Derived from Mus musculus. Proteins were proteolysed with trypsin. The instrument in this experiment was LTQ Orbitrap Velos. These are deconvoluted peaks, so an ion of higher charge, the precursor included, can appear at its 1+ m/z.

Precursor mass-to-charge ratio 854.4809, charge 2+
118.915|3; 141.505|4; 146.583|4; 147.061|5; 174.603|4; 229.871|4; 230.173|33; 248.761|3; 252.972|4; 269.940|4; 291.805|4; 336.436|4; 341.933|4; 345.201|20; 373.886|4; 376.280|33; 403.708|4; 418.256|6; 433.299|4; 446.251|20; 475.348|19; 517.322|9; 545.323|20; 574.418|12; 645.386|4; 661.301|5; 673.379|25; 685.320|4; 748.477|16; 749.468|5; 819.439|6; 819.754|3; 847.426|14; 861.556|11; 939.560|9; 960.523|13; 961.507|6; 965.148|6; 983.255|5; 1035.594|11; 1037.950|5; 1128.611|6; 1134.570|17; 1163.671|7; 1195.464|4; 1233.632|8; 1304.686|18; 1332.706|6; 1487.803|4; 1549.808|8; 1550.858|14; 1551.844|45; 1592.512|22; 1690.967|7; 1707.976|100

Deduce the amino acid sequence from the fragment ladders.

The precursor has m/z 854.4809 and charge 2+, which gives a neutral mass of 1706.947 Da.

With water plus a proton (19.018) as the starting point, the y ladder from the C-terminus reads:
y1 376.280: +357.262 = K(+229.16)
y2 475.348: +99.068 = V
y3 574.418: +99.070 = V
y4 748.477: +174.059 = C(+71.04)
y5 861.556: +113.079 = L/I
y6 1035.594: +174.038 = C(+71.04)
y7 1163.671: +128.077 = Q
Last y -> MH+ (whole peptide): 544.28 = a gap that may be E + W, after taking off the terminal +229.16 (this step gives no order)

Series: b; read from: N-terminus; start: a proton (1.007):
b1 345.201: +344.194 = D with the terminal +229.16
b2 446.251: +101.050 = T
b3 545.323: +99.072 = V
b4 673.379: +128.056 = Q
b5 847.426: +174.047 = C(+71.04)
b6 960.523: +113.097 = L/I
b7 1134.570: +174.047 = C(+71.04)
b8 1233.632: +99.062 = V
b9 1332.706: +99.074 = V
End of the b ladder to MH+ - H2O: 357.24 = K(+229.16)

(+229.16)-DTVQC(+71.04)LC(+71.04)VVK(+229.16) matches; calculated mass 1706.946 Da. The masses do not tell L from I, so that choice is not read from the ladders.

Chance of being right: 99%
Peak annotations: 230.17 whole tag, 345.20 b1, 376.28 y1, 418.26 a2, 446.25 b2, 475.35 y2, 517.32 a3, 545.32 b3, 574.42 y3, 645.39 a4, 673.38 b4, 748.48 y4, 819.44 a5, 847.43 b5, 861.56 y5, 960.52 b6, 1035.59 y6, 1134.57 b7, 1163.67 y7, 1233.63 b8, 1332.71 b9, 1707.98 parent